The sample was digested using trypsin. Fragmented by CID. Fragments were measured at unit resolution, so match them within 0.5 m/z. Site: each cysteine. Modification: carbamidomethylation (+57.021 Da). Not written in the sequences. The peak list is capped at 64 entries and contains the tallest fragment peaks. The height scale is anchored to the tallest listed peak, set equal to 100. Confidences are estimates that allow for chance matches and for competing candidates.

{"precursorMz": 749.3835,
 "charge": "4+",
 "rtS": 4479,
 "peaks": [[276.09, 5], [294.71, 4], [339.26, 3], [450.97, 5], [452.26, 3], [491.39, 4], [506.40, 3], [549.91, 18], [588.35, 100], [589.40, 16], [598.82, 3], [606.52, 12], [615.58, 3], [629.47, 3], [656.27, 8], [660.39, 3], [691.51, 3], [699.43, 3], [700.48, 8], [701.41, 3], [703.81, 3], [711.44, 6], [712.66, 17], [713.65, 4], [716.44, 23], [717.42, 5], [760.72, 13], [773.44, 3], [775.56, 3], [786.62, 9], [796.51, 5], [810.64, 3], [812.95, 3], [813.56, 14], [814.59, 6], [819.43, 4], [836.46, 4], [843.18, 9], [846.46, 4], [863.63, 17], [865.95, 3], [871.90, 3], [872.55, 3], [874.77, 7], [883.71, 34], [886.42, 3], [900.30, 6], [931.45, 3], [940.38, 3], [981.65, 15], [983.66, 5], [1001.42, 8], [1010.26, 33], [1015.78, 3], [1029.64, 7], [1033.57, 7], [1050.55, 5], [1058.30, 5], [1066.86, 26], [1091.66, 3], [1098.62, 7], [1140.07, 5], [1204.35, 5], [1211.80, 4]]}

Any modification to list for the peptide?
No, none.

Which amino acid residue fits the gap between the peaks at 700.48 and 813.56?
Gap: 113.08 | Match: leucine or isoleucine (L/I) | Residue mass: 113.08

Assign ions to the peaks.
491.39 y5 | 588.35 y6 +P | 294.71 y6 2+ | 716.44 y7 +Q | 863.63 y8 +F | 1033.57 y10 +GL | 656.27 y12 2+ +NY | 712.66 y13 2+ +L | 819.43 y15 2+ +DV | 883.71 y16 2+ +Q | 983.66 y18 2+ +SL | 1091.66 y20 2+ +SE | 629.47 b5 | 700.48 b6 +A | 813.56 b7 +L | 1029.64 b9 +SE | 786.62 b14 2+ | 843.18 b15 2+ +L | 981.65 b17 2+ +NY | 1010.26 b18 2+ +G | 1066.86 b19 2+ +L | 1204.35 b21 2+ +FQ | 699.43 y7-NH3 | 846.46 y8-NH3 | 339.26 b3-NH3 | 796.51 b7-NH3 | 1098.62 b10-H2O | 589.40 y6 iso1 | 701.41 b6 iso1 | 717.42 y7 iso1 | 814.59 b7 iso1

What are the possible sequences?
  QQVLCALSESLQDVLNYGLFQPATSGR: 99%

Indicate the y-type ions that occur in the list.
y5, y6, y7, y8, y10, y12, y13, y15, y16, y18 and y20.

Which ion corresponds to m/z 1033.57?
Peak at m/z 1033.57, assigned y10: the last 10 residues (GLFQPATSGR), charge 1+.

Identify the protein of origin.
SH3 and multiple ankyrin repeat domains protein 1 (Shank1, D3YZU1, Mus musculus), residues 101 to 127; number of other genes with the same peptide: 1.